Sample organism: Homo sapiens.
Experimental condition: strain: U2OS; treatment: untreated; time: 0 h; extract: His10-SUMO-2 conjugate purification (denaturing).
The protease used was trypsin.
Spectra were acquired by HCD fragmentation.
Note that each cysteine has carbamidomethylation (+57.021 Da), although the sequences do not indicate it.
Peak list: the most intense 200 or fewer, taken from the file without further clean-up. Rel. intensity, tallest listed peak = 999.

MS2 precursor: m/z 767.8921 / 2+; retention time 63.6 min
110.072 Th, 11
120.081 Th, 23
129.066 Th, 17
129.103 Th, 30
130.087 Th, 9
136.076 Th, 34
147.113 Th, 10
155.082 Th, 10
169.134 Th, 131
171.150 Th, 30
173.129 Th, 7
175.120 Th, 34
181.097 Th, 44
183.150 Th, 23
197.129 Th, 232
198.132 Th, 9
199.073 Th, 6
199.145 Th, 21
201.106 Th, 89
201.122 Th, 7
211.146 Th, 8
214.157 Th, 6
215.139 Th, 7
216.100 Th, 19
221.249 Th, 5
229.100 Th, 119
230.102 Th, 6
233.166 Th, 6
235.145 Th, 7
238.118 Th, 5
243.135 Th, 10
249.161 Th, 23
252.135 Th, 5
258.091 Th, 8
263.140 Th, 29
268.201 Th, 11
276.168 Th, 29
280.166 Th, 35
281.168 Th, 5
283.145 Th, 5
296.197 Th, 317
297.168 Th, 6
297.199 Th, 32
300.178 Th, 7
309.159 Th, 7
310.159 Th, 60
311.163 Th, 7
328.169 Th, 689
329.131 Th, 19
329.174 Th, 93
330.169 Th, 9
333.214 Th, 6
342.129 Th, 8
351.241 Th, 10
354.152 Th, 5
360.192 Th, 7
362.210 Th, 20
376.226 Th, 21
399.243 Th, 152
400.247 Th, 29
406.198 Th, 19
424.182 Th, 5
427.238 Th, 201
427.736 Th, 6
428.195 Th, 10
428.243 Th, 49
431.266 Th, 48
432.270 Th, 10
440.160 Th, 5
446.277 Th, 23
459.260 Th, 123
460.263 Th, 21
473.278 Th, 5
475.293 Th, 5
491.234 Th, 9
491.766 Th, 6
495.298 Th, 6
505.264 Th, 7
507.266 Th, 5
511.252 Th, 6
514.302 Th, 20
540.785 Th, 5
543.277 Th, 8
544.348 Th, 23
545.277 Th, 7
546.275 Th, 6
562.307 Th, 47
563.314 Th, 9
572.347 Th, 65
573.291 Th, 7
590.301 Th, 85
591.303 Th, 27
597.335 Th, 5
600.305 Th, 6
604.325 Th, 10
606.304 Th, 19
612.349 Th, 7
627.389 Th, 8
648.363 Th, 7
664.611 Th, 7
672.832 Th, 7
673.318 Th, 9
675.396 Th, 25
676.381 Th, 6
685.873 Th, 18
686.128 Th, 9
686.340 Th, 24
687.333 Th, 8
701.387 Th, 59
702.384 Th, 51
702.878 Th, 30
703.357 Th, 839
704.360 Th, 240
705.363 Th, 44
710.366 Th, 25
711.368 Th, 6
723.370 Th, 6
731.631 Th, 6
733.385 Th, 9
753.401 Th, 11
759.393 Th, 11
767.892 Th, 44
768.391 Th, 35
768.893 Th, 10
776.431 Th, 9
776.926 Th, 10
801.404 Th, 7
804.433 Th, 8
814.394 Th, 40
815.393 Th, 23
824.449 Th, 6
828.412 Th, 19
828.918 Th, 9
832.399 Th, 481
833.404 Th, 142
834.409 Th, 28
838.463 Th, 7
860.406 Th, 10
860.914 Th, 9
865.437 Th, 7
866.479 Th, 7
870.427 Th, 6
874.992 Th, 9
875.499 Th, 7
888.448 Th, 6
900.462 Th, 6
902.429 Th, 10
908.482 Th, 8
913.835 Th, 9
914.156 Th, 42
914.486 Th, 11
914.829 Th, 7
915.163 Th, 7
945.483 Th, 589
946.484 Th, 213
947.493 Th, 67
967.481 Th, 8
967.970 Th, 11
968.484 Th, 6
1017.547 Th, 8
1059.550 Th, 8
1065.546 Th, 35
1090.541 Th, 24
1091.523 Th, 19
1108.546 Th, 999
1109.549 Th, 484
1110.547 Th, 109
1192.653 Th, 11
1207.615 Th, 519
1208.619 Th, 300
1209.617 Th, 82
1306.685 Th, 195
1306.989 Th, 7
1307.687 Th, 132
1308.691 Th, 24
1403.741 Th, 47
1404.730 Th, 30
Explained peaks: 175.120 -> y1, 276.168 -> y2, 446.277 -> y4, 606.304 -> y5, 703.357 -> y6, 832.399 -> y7, 945.483 -> y8, 1108.546 -> y9, 1207.615 -> y10, 1306.685 -> y11, 1403.741 -> y12, 229.100 -> b2, 328.169 -> b3, 427.238 -> b4, 590.301 -> b5, 814.394 -> y7-18, 1090.541 -> y9-18, 1091.523 -> y9-17, 310.159 -> b3-18, 201.106 -> a2, 300.178 -> a3, 399.243 -> a4, 562.307 -> a5, 767.892 -> p^2, 169.134 -> PV-28 internal, 171.150 -> VV-28 internal, 173.129 -> VT-28 internal, 197.129 -> PV internal, 199.145 -> VV internal, 201.122 -> VT internal, 215.139 -> LE-28 internal, 235.145 -> VY-28 internal, 243.135 -> LE internal, 258.091 -> PC internal, 263.140 -> VY internal, 296.197 -> PVV internal, 329.131 -> PCA internal, 362.210 -> VVY internal, 376.226 -> VYL internal, 406.198 -> YLE internal, 428.195 -> PCAV internal, 459.260 -> PVVY internal, 475.293 -> VVYL internal, 505.264 -> VYLE internal, 572.347 -> PVVYL internal, 701.387 -> PVVYLE internal, 136.076 -> Imm-Y, 198.132 -> PV internal iso1, 230.102 -> b2 iso1, 297.199 -> PVV internal iso1, 311.163 -> b3-18 iso1, 329.174 -> b3 iso1, 400.247 -> a4 iso1, 428.243 -> b4 iso1, 460.263 -> PVVY internal iso1, 563.314 -> a5 iso1, 591.303 -> b5 iso1, 702.384 -> PVVYLE internal iso1, 704.360 -> y6 iso1, 705.363 -> y6 iso2, 768.391 -> p^2 iso1, 768.893 -> p^2 iso2, 815.393 -> y7-18 iso1, 833.404 -> y7 iso1, 834.409 -> y7 iso2, 946.484 -> y8 iso1, 947.493 -> y8 iso2, 1109.549 -> y9 iso1, 1110.547 -> y9 iso2, 1208.619 -> y10 iso1, 1209.617 -> y10 iso2, 1307.687 -> y11 iso1, 1308.691 -> y11 iso2
Peptide candidates:
1) MPVVYLEPCAVTR, firm, 99%
Mods: only the fixed ones | Bond coverage: 11 of 12 | Protein's organism: Homo sapiens | Precursor neutral mass: 1533.770 Da | Residues the ladder does not order: A10-V11